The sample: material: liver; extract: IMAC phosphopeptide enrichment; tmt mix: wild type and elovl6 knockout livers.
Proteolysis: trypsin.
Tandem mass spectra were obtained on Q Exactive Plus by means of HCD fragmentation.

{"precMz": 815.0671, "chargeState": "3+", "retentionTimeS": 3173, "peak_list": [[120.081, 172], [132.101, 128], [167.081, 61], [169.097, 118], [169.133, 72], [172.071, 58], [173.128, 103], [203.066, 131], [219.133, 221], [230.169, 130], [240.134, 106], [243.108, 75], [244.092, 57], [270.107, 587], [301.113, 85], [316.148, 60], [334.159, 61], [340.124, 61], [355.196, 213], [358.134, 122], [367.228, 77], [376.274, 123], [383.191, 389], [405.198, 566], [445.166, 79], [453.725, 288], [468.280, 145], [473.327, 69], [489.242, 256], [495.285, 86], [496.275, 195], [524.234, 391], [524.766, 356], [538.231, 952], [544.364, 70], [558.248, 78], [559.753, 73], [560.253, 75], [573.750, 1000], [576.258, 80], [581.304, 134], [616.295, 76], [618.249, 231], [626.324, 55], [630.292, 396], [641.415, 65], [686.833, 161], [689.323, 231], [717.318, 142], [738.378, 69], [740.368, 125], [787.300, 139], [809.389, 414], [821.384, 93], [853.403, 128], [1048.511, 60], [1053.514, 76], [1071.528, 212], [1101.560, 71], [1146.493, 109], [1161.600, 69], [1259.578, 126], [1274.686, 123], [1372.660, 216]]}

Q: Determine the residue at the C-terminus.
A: L/I (leucine or isoleucine).

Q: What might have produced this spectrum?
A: [+229.1629]-HQMNS[+79.9663]PAALLPGDLLGGGADSI 0.99

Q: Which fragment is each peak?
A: 132.10: y1, 219.13: y2, 334.16: y3, 405.20: y4, 576.26: y7, 1071.53: y12, 367.23: b1, 495.29: b2, 626.32: b3, 740.37: b4, 538.23: b7²⁺, 1146.49: b8, 573.75: b8²⁺, 1259.58: b9, 630.29: b9²⁺, 1372.66: b10, 686.83: b10²⁺, 821.38: b13²⁺, 316.15: y3-H2O, 558.25: y7-H2O, 1053.51: y12-H2O, 453.73: b6-H3PO4²⁺, 489.24: b7-H3PO4²⁺, 1048.51: b8-H3PO4, 524.77: b8-H3PO4²⁺, 1161.60: b9-H3PO4, 581.30: b9-H3PO4²⁺, 1274.69: b10-H3PO4, 809.39: p-NH3³⁺, 169.10: internal PA, 172.07: internal GGG, 203.07: internal DS, 240.13: internal PAA, 243.11: internal GGGA, 244.09: internal GAD, 270.11: internal PGD, 301.11: internal GGAD, 383.19: internal LPGD, 496.28: internal PGDLL, 230.17: whole tag

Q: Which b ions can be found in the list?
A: b1, b2, b3, b4, b7, b8, b9, b10 and b13.

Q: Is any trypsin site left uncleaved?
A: There are none.

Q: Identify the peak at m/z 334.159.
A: Identity of m/z 334.159: y3 - the last 3 residues (DSI), charge 1+.

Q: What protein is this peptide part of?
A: Trinucleotide repeat-containing gene 6B protein (tnrc6ba, A0AB32U183), residues 1963 to 1984.